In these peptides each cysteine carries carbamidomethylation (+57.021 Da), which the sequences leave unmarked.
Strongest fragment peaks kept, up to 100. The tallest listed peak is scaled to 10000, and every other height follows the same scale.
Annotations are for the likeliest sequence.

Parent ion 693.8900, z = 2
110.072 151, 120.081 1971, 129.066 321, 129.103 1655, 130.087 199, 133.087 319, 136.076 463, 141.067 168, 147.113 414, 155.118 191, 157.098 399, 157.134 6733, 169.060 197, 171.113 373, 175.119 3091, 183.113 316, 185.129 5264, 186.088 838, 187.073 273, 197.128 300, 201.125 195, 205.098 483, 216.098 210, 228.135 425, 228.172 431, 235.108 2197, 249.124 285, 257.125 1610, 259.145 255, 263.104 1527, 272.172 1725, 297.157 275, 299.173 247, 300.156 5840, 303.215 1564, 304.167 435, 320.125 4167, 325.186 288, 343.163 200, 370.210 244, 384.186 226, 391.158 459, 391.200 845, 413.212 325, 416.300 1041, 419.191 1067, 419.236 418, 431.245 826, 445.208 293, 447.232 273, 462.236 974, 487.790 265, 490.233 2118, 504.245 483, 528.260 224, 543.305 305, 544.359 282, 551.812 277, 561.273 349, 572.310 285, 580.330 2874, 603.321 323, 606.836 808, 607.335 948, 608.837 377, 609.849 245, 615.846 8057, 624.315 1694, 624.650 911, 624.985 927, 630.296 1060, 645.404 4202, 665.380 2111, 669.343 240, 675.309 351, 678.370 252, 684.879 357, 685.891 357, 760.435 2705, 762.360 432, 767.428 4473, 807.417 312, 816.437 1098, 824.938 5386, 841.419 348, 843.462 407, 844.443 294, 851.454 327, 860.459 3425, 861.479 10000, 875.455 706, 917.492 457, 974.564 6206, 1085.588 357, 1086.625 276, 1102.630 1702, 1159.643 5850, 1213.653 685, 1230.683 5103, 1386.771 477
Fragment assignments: 175.119 (y_1), 303.215 (y_2), 416.300 (y_3), 544.359 (y_4), 645.404 (y_5), 760.435 (y_6), 861.479 (y_7), 431.245 (y_7(2+)), 974.564 (y_8), 487.790 (y_8(2+)), 1102.630 (y_9), 551.812 (y_9(2+)), 1159.643 (y_10), 580.330 (y_10(2+)), 1230.683 (y_11), 615.846 (y_11(2+)), 665.380 (y_12(2+)), 157.098 (b_2), 228.135 (b_3), 413.212 (b_5), 606.836 (b_12(2+)), 843.462 (y_7-18), 1085.588 (y_9-17), 543.305 (y_9-17(2+)), 1213.653 (y_11-17), 607.335 (y_11-17(2+)), 129.103 (a_2), 684.879 (parent-18(2+)), 1386.771 (parent), 129.066 (int(AG)), 171.113 (int(VA)), 186.088 (int(GQ)), 257.125 (int(AGQ)), 299.173 (int(GQL)), 370.210 (int(AGQL))
Proposed sequence: GVAGQLTDTQIKR (confidence 0.99)
Calculated mass: 1385.7627 Da
Bond coverage: 12 of 12

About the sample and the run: Sample organism: Homo sapiens. Frag. method: HCD.